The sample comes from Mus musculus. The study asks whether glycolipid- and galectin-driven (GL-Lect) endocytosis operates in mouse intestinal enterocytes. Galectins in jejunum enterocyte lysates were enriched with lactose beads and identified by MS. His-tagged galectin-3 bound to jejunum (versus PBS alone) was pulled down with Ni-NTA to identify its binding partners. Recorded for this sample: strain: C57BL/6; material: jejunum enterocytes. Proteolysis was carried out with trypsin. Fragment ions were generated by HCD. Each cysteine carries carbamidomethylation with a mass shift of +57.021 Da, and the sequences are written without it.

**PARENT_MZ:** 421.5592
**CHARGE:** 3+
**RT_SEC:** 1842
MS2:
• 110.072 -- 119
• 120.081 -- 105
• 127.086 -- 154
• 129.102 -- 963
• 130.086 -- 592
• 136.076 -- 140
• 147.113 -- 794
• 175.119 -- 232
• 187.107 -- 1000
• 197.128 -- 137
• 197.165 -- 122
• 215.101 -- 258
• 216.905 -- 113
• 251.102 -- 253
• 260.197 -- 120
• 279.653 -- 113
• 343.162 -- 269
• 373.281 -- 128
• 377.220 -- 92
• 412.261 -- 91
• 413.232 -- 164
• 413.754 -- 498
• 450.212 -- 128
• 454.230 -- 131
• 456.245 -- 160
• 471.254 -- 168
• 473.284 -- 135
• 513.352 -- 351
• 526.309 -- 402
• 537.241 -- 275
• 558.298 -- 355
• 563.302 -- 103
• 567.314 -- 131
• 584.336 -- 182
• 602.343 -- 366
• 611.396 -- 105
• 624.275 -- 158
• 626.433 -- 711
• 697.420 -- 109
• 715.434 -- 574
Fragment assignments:
175.119 y(1)
412.261 b(4)
450.212 y(4)
526.309 b(5)
537.241 y(5)
624.275 y(6)
Match: GRVVNISSSMGR (90%)
Modifications: none; Error: -0.3 ppm; Bonds covered: 6 of 11; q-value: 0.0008; Source protein: Retinol dehydrogenase 7 (Rdh7, O88451); Location: 156-167; Taxon: Mus musculus; Precursor neutral mass: 1261.656 Da